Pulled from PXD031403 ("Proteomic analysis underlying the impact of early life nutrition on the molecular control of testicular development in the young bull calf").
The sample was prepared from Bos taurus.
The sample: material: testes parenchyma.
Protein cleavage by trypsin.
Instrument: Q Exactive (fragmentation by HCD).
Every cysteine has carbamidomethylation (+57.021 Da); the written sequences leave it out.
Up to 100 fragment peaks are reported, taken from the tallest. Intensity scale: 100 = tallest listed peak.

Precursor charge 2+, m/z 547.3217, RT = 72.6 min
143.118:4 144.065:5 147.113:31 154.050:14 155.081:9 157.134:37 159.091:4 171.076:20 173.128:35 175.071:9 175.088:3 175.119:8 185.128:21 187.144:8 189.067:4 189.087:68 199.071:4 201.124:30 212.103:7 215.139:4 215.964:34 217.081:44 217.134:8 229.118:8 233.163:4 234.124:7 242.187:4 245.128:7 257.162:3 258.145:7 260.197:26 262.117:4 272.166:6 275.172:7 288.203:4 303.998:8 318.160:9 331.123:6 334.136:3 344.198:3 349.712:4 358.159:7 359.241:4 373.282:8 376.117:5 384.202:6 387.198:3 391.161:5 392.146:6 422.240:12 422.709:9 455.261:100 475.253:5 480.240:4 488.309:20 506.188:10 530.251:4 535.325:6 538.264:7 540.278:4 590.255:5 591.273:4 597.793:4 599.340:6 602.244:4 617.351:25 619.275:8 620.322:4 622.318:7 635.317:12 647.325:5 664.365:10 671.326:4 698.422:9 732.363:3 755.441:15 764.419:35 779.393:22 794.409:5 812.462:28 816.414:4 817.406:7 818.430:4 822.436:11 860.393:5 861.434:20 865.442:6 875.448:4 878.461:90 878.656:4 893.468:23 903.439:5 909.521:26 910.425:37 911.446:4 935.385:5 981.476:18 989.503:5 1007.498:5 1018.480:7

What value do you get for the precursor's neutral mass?
Applying (m/z − 1.00728) × 2 yields 1092.629 Da.

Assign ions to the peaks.
| m/z | ion |
|---|---|
| 175.119 | y1 +R |
| 288.203 | y2 +L |
| 359.241 | y3 +A |
| 698.422 | y6 +PLE |
| 349.712 | y6++ |
| 755.441 | y7 +G |
| 812.462 | y8 +G |
| 909.521 | y9 +P |
| 455.261 | y9++ |
| 185.128 | b2 +AL |
| 157.134 | a2 |
| 212.103 | int PGG |
| 422.240 | int PGGPL |

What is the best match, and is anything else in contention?
  ALPGGPLEALR	high
Probably mixed in: VFHPYSEFPEFSR/3 at m/z 547.93, with b3 384.202, y4 538.264, y5 635.317, b7 860.393